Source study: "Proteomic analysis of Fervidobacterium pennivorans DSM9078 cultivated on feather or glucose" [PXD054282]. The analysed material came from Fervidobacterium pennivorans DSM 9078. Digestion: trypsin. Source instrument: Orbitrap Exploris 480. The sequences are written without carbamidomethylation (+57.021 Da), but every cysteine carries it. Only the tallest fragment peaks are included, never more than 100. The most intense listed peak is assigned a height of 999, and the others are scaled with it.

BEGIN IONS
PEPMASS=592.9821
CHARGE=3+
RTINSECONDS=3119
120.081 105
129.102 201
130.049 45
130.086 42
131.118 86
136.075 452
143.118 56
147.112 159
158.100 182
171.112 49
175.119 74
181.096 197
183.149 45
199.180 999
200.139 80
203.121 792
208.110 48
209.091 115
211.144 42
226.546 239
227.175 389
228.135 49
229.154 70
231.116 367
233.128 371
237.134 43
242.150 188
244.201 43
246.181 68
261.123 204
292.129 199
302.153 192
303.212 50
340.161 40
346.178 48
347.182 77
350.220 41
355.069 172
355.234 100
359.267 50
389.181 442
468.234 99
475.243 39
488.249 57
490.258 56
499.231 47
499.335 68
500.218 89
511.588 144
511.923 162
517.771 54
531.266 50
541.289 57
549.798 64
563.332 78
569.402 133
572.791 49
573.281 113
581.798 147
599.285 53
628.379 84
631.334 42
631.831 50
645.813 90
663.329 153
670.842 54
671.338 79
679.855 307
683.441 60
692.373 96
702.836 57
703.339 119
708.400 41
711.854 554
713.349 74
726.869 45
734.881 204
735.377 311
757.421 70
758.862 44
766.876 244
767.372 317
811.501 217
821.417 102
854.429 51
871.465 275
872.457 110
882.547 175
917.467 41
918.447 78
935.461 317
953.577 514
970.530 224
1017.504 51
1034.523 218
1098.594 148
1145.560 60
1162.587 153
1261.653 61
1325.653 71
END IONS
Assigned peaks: y1 (147.11), y2 (303.21), y4 (563.33), y5 (692.37), y6 (821.42), y7 (935.46), y7(2+) (468.23), y8 (1034.52), y8(2+) (517.77), y9 (1162.59), y9(2+) (581.80), y10 (1325.65), y10(2+) (663.33), y11(2+) (711.85), b2 (227.18), b3 (355.23), y1-18 (129.10), y1-17 (130.09), y4-64 (499.34), y5-64 (628.38), y6-64 (757.42), y7-64 (871.47), y8-64 (970.53), y8-17 (1017.50), y9-64 (1098.59), y9-17 (1145.56), y9-64(2+) (549.80), y9-18(2+) (572.79), y9-17(2+) (573.28), y10-64 (1261.65), y10-64(2+) (631.33), y11-64(2+) (679.86), y11-17(2+) (703.34), y12-18(2+) (766.88), y12-17(2+) (767.37), a2 (199.18), int(QPY) (389.18), int(PYQV) (488.25), Y immonium (136.08), y10-64(2+) iso1 (631.83)
Shortlist:
* LLQPYQVNEELM[+15.9949]RK, very strong
Calculated monoisotopic mass: 1775.9240 Da | Precursor mass error: +0.3 ppm | Matched intensity: 49% | Cleavages seen: 11 of 13 | Protein match: Ornithine carbamoyltransferase (argF, H9UC34) | Organism: Fervidobacterium pennivorans
Looks chimeric with: MVAAGANPILVK, charge 2, m/z 592.35; its peaks: b2 (231.12), y2 (246.18), b3 (302.15), y3 (359.27), y5 (569.40), y6 (683.44), y8 (811.50), y10 (953.58)